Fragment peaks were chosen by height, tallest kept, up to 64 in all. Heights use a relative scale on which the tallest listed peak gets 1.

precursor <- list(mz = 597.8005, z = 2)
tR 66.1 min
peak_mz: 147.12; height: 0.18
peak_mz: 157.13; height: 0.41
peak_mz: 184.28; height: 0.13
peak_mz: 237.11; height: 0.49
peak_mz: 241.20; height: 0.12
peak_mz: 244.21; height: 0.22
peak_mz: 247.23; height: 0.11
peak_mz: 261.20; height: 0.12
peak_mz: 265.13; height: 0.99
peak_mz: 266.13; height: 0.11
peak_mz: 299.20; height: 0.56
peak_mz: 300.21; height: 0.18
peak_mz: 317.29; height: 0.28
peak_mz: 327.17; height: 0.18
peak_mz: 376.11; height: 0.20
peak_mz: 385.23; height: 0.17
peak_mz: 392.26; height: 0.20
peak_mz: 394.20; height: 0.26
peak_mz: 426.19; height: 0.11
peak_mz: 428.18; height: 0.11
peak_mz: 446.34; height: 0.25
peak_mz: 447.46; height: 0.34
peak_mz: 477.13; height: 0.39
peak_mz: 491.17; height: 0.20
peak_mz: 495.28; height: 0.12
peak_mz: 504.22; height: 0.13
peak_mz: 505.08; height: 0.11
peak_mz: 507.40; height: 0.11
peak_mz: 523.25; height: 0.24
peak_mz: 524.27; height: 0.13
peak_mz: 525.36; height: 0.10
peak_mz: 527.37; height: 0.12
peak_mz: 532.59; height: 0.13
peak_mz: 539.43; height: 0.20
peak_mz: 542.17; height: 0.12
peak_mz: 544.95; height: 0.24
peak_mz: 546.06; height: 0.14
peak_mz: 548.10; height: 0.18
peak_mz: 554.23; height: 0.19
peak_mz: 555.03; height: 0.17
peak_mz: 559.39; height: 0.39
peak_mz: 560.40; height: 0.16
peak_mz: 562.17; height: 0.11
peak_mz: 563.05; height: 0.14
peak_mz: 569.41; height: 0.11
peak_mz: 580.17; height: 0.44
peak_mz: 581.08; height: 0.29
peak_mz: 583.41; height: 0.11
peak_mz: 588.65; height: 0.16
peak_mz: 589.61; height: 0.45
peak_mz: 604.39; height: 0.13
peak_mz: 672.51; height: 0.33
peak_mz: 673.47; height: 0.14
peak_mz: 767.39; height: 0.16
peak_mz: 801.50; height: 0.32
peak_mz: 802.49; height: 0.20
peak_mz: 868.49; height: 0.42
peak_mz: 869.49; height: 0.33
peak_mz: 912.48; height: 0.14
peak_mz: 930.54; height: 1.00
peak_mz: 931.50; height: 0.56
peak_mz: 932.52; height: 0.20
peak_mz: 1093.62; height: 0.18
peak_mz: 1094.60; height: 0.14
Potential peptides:
1. TM(diox)EEILEGLK (prob. 0.90)
Molecular formula: C50H87N11O20S
Monoisotopic mass: 1193.5850 Da
Error: +1.2 ppm
Bonds covered: 8 of 9
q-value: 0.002
Observed mass: 1193.586 Da
Order taken from the database: G8-L9
Peak annotations:
peak_mz: 147.12; height: 0.18; assignment: y1
peak_mz: 157.13; height: 0.41; assignment: n/a
peak_mz: 184.28; height: 0.13; assignment: n/a
peak_mz: 237.11; height: 0.49; assignment: a2
peak_mz: 241.20; height: 0.12; assignment: n/a
peak_mz: 244.21; height: 0.22; assignment: n/a
peak_mz: 247.23; height: 0.11; assignment: b2-H2O
peak_mz: 261.20; height: 0.12; assignment: n/a
peak_mz: 265.13; height: 0.99; assignment: b2
peak_mz: 266.13; height: 0.11; assignment: n/a
peak_mz: 299.20; height: 0.56; assignment: y3-H2O
peak_mz: 300.21; height: 0.18; assignment: n/a
peak_mz: 317.29; height: 0.28; assignment: y3
peak_mz: 327.17; height: 0.18; assignment: n/a
peak_mz: 376.11; height: 0.20; assignment: b3-H2O
peak_mz: 385.23; height: 0.17; assignment: n/a
peak_mz: 392.26; height: 0.20; assignment: n/a
peak_mz: 394.20; height: 0.26; assignment: b3
peak_mz: 426.19; height: 0.11; assignment: n/a
peak_mz: 428.18; height: 0.11; assignment: n/a
peak_mz: 446.34; height: 0.25; assignment: y4
peak_mz: 447.46; height: 0.34; assignment: n/a
peak_mz: 477.13; height: 0.39; assignment: n/a
peak_mz: 491.17; height: 0.20; assignment: n/a
peak_mz: 495.28; height: 0.12; assignment: a4
peak_mz: 504.22; height: 0.13; assignment: n/a
peak_mz: 505.08; height: 0.11; assignment: n/a
peak_mz: 507.40; height: 0.11; assignment: n/a
peak_mz: 523.25; height: 0.24; assignment: b4
peak_mz: 524.27; height: 0.13; assignment: n/a
peak_mz: 525.36; height: 0.10; assignment: n/a
peak_mz: 527.37; height: 0.12; assignment: n/a
peak_mz: 532.59; height: 0.13; assignment: n/a
peak_mz: 539.43; height: 0.20; assignment: n/a
peak_mz: 542.17; height: 0.12; assignment: n/a
peak_mz: 544.95; height: 0.24; assignment: n/a
peak_mz: 546.06; height: 0.14; assignment: n/a
peak_mz: 548.10; height: 0.18; assignment: n/a
peak_mz: 554.23; height: 0.19; assignment: n/a
peak_mz: 555.03; height: 0.17; assignment: n/a
peak_mz: 559.39; height: 0.39; assignment: y5
peak_mz: 560.40; height: 0.16; assignment: y5 isotope
peak_mz: 562.17; height: 0.11; assignment: n/a
peak_mz: 563.05; height: 0.14; assignment: n/a
peak_mz: 569.41; height: 0.11; assignment: n/a
peak_mz: 580.17; height: 0.44; assignment: n/a
peak_mz: 581.08; height: 0.29; assignment: n/a
peak_mz: 583.41; height: 0.11; assignment: n/a
peak_mz: 588.65; height: 0.16; assignment: n/a
peak_mz: 589.61; height: 0.45; assignment: n/a
peak_mz: 604.39; height: 0.13; assignment: n/a
peak_mz: 672.51; height: 0.33; assignment: y6
peak_mz: 673.47; height: 0.14; assignment: y6 isotope
peak_mz: 767.39; height: 0.16; assignment: n/a
peak_mz: 801.50; height: 0.32; assignment: y7
peak_mz: 802.49; height: 0.20; assignment: y7 isotope
peak_mz: 868.49; height: 0.42; assignment: n/a
peak_mz: 869.49; height: 0.33; assignment: n/a
peak_mz: 912.48; height: 0.14; assignment: n/a
peak_mz: 930.54; height: 1.00; assignment: y8
peak_mz: 931.50; height: 0.56; assignment: y8 isotope
peak_mz: 932.52; height: 0.20; assignment: n/a
peak_mz: 1093.62; height: 0.18; assignment: y9
peak_mz: 1094.60; height: 0.14; assignment: y9 isotope

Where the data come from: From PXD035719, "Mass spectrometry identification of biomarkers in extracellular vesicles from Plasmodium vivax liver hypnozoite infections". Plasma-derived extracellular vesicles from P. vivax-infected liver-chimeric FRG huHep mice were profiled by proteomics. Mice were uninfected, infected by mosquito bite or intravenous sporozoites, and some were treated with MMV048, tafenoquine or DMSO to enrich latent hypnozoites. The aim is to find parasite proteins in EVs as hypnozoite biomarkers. Experimental condition: material: plasma extracellular vesicles. Digestion: trypsin. The instrument was Orbitrap Fusion Lumos, and the fragmentation method was HCD. Expect fragment mass errors of up to 0.5 m/z.